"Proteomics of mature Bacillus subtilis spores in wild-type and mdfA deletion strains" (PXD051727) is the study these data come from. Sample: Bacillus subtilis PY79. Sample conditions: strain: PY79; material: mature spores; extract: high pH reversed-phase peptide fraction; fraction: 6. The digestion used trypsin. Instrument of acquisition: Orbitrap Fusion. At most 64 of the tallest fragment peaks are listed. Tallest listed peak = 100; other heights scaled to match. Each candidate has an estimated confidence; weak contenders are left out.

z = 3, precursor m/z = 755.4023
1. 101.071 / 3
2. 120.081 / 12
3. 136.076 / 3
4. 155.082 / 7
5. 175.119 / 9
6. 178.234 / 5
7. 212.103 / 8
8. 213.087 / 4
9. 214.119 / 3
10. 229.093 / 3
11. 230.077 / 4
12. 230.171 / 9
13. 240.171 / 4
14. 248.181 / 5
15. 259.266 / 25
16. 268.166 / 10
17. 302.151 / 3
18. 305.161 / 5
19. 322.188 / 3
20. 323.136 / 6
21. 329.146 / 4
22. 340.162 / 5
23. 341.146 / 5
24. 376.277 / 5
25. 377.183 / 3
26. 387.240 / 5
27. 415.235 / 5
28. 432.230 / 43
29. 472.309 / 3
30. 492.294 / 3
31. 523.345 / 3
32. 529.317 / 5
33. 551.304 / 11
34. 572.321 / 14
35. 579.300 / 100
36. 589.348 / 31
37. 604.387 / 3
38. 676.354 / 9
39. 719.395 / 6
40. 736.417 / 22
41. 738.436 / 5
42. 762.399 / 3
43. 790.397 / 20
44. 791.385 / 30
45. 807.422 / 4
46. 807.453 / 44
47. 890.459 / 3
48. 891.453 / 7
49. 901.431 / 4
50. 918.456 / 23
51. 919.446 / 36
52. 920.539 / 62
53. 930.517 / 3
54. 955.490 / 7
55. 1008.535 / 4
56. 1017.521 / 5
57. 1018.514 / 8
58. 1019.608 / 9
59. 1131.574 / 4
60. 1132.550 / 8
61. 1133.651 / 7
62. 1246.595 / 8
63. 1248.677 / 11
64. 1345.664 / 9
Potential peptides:
1. (tmt)-SDFPNQVNNVLAFPGIFR, 99%
Elemental formula: C102[13C]4H159N26[15N]O28; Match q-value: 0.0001; From protein: Bifunctional malic/malolactic enzyme (ytsJ, O34962); Location: 309-326; Organism: Bacillus subtilis; Precursor neutral mass: 2263.185 Da; Residues whose order the peaks leave open: S1-D2, G15-I16
Ions assigned:
1. 101.071 / 3 [imm Q]
2. 120.081 / 12 [imm F]
3. 136.076 / 3 [unassigned]
4. 155.082 / 7 [internal PG]
5. 175.119 / 9 [y1+]
6. 178.234 / 5 [unassigned]
7. 212.103 / 8 [internal PN]
8. 213.087 / 4 [unassigned]
9. 214.119 / 3 [internal VN]
10. 229.093 / 3 [internal NN]
11. 230.077 / 4 [unassigned]
12. 230.171 / 9 [cleaved tag]
13. 240.171 / 4 [unassigned]
14. 248.181 / 5 [unassigned]
15. 259.266 / 25 [unassigned]
16. 268.166 / 10 [internal PGI]
17. 302.151 / 3 [internal FPG]
18. 305.161 / 5 [y2-NH3+]
19. 322.188 / 3 [y2+]
20. 323.136 / 6 [unassigned]
21. 329.146 / 4 [unassigned]
22. 340.162 / 5 [internal PNQ]
23. 341.146 / 5 [unassigned]
24. 376.277 / 5 [unassigned]
25. 377.183 / 3 [unassigned]
26. 387.240 / 5 [unassigned]
27. 415.235 / 5 [internal FPGI]
28. 432.230 / 43 [b2+]
29. 472.309 / 3 [unassigned]
30. 492.294 / 3 [y4+]
31. 523.345 / 3 [unassigned]
32. 529.317 / 5 [unassigned]
33. 551.304 / 11 [a3+]
34. 572.321 / 14 [y5-NH3+]
35. 579.300 / 100 [b3+]
36. 589.348 / 31 [y5+]
37. 604.387 / 3 [unassigned]
38. 676.354 / 9 [b4+]
39. 719.395 / 6 [y6-NH3+]
40. 736.417 / 22 [y6+]
41. 738.436 / 5 [unassigned]
42. 762.399 / 3 [a5+]
43. 790.397 / 20 [b5+]
44. 791.385 / 30 [unassigned]
45. 807.422 / 4 [unassigned]
46. 807.453 / 44 [y7+]
47. 890.459 / 3 [a6+]
48. 891.453 / 7 [unassigned]
49. 901.431 / 4 [b6-NH3+]
50. 918.456 / 23 [b6+]
51. 919.446 / 36 [unassigned]
52. 920.539 / 62 [y8+]
53. 930.517 / 3 [unassigned]
54. 955.490 / 7 [unassigned]
55. 1008.535 / 4 [unassigned]
56. 1017.521 / 5 [b7+]
57. 1018.514 / 8 [unassigned]
58. 1019.608 / 9 [y9+]
59. 1131.574 / 4 [b8+]
60. 1132.550 / 8 [unassigned]
61. 1133.651 / 7 [y10+]
62. 1246.595 / 8 [unassigned]
63. 1248.677 / 11 [unassigned]
64. 1345.664 / 9 [unassigned]